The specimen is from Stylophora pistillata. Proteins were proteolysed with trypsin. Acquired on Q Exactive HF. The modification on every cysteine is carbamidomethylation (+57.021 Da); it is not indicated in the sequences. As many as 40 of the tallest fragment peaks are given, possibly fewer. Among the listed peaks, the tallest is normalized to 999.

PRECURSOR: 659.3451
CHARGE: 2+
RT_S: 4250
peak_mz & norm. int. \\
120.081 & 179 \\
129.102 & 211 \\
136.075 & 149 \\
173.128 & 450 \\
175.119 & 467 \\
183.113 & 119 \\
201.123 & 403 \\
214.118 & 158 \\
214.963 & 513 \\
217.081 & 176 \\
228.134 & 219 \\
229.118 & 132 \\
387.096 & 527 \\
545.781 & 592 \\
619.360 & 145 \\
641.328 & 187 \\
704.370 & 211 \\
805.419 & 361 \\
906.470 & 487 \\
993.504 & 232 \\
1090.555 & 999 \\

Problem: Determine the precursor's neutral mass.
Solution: 1316.676 Da, from (m/z − 1.00728) × 2.

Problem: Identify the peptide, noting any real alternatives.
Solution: INPSTGEIMVTR [firm]

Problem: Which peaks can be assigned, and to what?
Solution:
| m/z | ion |
|---|---|
| 173.128 | internal VT-CO |
| 175.119 | y1 |
| 183.113 | internal VT-H2O |
| 201.123 | internal VT |
| 228.134 | b2 |
| 545.781 | y10++ |
| 619.360 | y5 |
| 805.419 | y7 |
| 906.470 | y8 |
| 993.504 | y9 |
| 1090.555 | y10 |

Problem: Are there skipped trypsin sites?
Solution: No site was missed.

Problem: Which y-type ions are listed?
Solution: y1, y5, y7, y8, y9 and y10.

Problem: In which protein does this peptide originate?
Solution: Protocadherin fat-like protein (M1SUQ8), residues 123 to 134 (other genes whose proteins hold it: 1).